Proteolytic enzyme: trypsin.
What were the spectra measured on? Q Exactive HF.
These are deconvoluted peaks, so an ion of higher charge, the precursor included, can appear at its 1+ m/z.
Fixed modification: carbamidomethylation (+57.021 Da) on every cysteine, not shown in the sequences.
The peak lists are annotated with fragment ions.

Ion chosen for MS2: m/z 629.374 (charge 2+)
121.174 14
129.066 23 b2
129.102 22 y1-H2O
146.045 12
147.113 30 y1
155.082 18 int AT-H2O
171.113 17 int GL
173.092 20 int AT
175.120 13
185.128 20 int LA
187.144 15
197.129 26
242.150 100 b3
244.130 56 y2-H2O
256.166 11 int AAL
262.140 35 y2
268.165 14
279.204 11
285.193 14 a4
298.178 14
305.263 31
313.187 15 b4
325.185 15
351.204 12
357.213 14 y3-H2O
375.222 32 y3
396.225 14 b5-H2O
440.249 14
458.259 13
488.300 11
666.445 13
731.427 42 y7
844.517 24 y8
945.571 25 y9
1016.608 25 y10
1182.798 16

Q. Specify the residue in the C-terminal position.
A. K, that is, lysine.

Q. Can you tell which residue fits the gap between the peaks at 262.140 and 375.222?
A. Between the peaks lies a gap of 113.082, matching leucine or isoleucine (L/I), for which the residue mass is 113.084.

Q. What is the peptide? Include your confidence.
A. AGLATLTAALLDK [confident, 99%]

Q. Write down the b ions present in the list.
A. b2, b3 and b4.